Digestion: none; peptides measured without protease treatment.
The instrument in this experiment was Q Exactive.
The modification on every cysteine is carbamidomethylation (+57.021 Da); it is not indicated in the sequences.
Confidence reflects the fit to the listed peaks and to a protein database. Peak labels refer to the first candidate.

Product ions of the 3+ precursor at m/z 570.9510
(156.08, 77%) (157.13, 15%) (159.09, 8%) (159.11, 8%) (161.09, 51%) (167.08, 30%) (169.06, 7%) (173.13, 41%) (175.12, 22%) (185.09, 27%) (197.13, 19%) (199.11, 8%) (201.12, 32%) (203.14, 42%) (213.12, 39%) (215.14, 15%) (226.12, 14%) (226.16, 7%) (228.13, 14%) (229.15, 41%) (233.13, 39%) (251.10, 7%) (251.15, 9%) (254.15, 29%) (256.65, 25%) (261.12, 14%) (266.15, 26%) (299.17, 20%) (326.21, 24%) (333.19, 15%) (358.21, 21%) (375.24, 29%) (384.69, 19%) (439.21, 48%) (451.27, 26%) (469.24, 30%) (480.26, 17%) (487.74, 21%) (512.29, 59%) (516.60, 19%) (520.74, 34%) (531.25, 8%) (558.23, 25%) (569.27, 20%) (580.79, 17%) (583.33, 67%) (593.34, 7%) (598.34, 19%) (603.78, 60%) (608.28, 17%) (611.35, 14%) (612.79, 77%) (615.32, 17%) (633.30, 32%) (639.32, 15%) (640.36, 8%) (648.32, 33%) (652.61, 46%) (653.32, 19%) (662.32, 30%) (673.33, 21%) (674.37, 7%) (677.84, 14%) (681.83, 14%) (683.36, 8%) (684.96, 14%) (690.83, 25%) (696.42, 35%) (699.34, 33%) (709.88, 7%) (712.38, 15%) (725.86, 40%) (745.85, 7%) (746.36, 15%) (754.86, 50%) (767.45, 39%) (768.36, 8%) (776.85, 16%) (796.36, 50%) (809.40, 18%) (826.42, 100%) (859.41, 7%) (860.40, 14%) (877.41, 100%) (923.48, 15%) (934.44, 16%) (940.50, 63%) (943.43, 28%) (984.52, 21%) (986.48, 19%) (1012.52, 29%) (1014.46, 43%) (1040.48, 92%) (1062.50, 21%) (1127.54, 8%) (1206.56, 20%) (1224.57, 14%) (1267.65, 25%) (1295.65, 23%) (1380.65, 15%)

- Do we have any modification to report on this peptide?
  No modifications to list.

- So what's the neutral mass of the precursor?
  (m/z − 1.00728) × 3 = 1709.831 Da.

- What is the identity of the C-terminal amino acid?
  Residue: alanine (A).

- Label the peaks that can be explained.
  y2 +LA at 203.14, b5 at 615.32, b7 +FD at 877.41, b7^2+ at 439.21, b8 +Y at 1040.48, b8^2+ at 520.74, b9^2+ +P at 569.27, b10 +S at 1224.57, b10^2+ at 612.79, b11^2+ +V at 662.32, b12 +G at 1380.65, b12^2+ at 690.83, b13^2+ +Q at 754.86, b7-H2O at 859.41, b7-NH3 at 860.40, b10-H2O at 1206.56, b10-H2O^2+ at 603.78, b11-H2O^2+ at 653.32, b12-H2O^2+ at 681.83, b13-H2O^2+ at 745.85, int. GQL at 299.17, int. PSVGQ at 469.24

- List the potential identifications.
  KRSNEFDYPSVGQLA
Match confidence: 99%

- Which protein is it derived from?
  Integrin beta-2 (Itgb2, P11835, Mus musculus), residues 295 to 309.

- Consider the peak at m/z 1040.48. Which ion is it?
  For m/z 1040.48, the assignment is b8: the first 8 residues (KRSNEFDY), charge 1+.